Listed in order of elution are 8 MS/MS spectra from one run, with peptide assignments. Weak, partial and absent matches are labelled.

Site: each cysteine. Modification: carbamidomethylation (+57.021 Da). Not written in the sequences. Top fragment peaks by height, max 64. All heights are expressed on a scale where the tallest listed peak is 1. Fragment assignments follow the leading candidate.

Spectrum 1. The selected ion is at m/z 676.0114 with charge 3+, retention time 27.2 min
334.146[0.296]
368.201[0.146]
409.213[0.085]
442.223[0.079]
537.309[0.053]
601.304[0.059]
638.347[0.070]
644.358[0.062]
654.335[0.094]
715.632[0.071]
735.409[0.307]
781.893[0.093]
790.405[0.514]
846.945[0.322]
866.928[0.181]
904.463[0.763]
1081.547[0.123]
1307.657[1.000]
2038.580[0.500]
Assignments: 409.213 [y3 +DFK] | 537.309 [y4 +K] | 638.347 [y5 +T] | 735.409 [y6 +P] | 368.201 [y6²⁺] | 1081.547 [y10] | 1307.657 [y12 +PE] | 654.335 [y12²⁺] | 790.405 [y15²⁺ +GSK] | 846.945 [y16²⁺ +L] | 904.463 [y17²⁺ +D] | 334.146 [b3 +AFD] | 866.928 [b17²⁺] | 781.893 [y15-NH3²⁺]
Proposed peptide: AFDLGSKPEGTSTPTKDFK - confident
Error: +3.4 ppm
Order taken from the database: A1-F2, G5-K7, P8-E9, G10-T13, F18-K19

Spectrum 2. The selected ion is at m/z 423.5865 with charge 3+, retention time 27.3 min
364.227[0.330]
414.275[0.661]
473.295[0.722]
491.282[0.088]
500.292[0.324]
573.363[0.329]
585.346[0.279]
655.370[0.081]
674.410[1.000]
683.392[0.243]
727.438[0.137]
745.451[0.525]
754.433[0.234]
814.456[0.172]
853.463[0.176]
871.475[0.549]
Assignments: 414.275 [y4] | 814.456 [y8] | 871.475 [y9 +G] | 500.292 [y10²⁺ +K] | 585.346 [y12²⁺ +GL] | 683.392 [b7] | 754.433 [b8 +A] | 853.463 [y9-H2O] | 491.282 [y10-H2O²⁺]
Proposed peptide: VGLKGPMATPIGK - confident
Error: +4.3 ppm
Order taken from the database: G2-L3, P6-M7, P10-K13

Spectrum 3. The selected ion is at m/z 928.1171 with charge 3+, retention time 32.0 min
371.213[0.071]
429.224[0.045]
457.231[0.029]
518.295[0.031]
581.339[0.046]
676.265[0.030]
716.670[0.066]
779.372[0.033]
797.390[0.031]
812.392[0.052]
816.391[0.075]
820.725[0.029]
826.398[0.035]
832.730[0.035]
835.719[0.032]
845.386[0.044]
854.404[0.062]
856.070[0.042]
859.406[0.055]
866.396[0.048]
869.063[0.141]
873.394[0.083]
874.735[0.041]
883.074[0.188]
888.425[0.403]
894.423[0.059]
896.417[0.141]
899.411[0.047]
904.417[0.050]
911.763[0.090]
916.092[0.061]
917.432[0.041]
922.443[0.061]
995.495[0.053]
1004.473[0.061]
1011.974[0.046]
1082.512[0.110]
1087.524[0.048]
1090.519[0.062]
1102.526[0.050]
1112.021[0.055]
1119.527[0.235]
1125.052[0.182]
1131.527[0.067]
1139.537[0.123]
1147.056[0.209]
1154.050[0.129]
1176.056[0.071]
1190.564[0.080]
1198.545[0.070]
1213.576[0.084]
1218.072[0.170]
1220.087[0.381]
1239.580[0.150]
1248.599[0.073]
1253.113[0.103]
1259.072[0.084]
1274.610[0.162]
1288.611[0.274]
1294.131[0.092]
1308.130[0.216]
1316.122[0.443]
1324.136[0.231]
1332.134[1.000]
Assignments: nothing assigned
Proposed peptide: no reliable match

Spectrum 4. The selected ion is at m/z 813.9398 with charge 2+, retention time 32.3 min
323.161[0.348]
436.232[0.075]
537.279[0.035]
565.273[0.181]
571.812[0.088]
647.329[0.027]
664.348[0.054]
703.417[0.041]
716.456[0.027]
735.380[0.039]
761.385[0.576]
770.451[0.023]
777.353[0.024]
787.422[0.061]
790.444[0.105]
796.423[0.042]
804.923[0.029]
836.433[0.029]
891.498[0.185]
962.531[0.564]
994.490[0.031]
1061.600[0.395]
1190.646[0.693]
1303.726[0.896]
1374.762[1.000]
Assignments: 703.417 [y7] | 790.444 [y8 +S] | 891.498 [y9 +T] | 962.531 [y10 +A] | 1061.600 [y11 +V] | 1190.646 [y12 +E] | 1303.726 [y13 +L] | 1374.762 [y14 +A] | 436.232 [b4] | 565.273 [b5 +E] | 664.348 [b6 +V] | 735.380 [b7 +A] | 836.433 [b8 +T] | 537.279 [a5] | 804.923 [precursor-NH3²⁺]
Proposed peptide: NHALEVATSSLASVAR isolated at M+1 - probable
Order taken from the database: N1-H2, S10-R16

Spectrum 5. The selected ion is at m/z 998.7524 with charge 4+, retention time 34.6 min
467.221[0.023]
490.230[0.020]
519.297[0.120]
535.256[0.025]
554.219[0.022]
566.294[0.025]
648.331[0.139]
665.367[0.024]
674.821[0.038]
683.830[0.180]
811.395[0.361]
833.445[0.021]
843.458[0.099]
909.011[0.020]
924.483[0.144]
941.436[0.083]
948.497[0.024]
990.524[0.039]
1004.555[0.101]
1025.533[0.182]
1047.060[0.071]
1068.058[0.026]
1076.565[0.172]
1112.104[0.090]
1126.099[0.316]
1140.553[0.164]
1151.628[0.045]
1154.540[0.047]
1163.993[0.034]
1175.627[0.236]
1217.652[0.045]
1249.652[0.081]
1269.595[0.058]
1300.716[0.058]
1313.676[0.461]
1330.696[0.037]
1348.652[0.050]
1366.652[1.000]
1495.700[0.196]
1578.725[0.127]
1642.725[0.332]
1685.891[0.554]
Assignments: 519.297 [y5] | 648.331 [y6 +E] | 811.395 [y7 +Y] | 924.483 [y8 +L] | 1025.533 [y9 +T] | 1140.553 [y10 +D] | 1269.595 [y11 +E] | 1366.652 [y12 +P] | 683.830 [y12²⁺] | 1495.700 [y13 +E] | 1642.725 [y14 +M(ox)] | 535.256 [b5] | 1004.555 [b9] | 1685.891 [b16] | 843.458 [b16²⁺] | 1076.565 [b21²⁺] | 1126.099 [b22²⁺ +V] | 1175.627 [b23²⁺ +V] | 1313.676 [b25²⁺ +M(ox)E] | 1348.652 [y12-H2O] | 674.821 [y12-H2O²⁺] | 1578.725 [y14-CH4SO] | 1068.058 [b21-NH3²⁺] | 566.294 [int. PPTGNV]
Proposed peptide: SGINYTIVRPGGLKNDPPTGNVVM(ox)EPEDTLYEGSISR - probable
Error: +4.3 ppm
Order taken from the database: S1-Y5, T6-R9, P10-D16, P17-N21, G33-R37

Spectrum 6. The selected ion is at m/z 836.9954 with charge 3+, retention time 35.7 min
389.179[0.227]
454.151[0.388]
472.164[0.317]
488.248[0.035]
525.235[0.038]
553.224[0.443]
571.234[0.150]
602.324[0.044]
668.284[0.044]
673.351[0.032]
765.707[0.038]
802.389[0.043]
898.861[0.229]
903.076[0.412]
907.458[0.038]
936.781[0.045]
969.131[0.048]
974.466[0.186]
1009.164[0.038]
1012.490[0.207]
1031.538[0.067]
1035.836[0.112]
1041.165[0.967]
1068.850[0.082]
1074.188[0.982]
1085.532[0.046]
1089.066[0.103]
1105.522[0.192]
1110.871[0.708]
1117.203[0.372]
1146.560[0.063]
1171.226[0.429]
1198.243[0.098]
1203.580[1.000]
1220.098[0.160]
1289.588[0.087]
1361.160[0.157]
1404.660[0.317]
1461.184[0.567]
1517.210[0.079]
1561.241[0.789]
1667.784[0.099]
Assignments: nothing assigned
Proposed peptide: unassigned

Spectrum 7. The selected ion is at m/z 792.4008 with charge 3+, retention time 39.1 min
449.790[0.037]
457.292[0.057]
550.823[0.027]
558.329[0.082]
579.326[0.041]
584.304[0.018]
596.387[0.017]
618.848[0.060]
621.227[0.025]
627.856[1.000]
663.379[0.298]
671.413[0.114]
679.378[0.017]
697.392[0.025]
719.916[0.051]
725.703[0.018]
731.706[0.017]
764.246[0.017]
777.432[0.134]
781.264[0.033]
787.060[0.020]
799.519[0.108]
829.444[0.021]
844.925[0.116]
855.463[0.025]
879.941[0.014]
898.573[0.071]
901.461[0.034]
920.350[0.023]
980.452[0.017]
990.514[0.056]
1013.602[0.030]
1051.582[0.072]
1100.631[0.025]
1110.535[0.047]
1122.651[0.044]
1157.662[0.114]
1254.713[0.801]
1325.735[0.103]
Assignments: nothing assigned
Proposed peptide: no reliable match

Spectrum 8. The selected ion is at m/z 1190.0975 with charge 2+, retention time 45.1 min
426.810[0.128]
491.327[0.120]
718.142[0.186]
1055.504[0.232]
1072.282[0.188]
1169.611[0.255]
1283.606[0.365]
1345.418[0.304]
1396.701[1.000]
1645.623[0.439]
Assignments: 1055.504 [y9] | 1283.606 [y11 +DI] | 1396.701 [y12 +L]
Proposed peptide: LYFGNFQILDINGSTCFLTR - possible

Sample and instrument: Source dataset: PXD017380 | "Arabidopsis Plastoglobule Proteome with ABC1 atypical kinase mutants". The sample was prepared from Arabidopsis thaliana. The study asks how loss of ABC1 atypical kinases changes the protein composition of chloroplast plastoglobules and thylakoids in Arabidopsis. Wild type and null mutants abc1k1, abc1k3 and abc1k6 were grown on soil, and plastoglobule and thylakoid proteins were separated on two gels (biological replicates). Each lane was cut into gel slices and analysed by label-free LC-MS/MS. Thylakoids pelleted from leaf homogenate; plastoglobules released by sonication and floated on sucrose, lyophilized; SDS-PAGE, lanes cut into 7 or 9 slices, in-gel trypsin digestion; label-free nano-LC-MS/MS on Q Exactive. Experimental condition: strain: Col-0; time: 2.5 weeks growth; medium: soil, 16 hour photoperiod. Proteolysis was carried out with trypsin. The instrument was Q Exactive.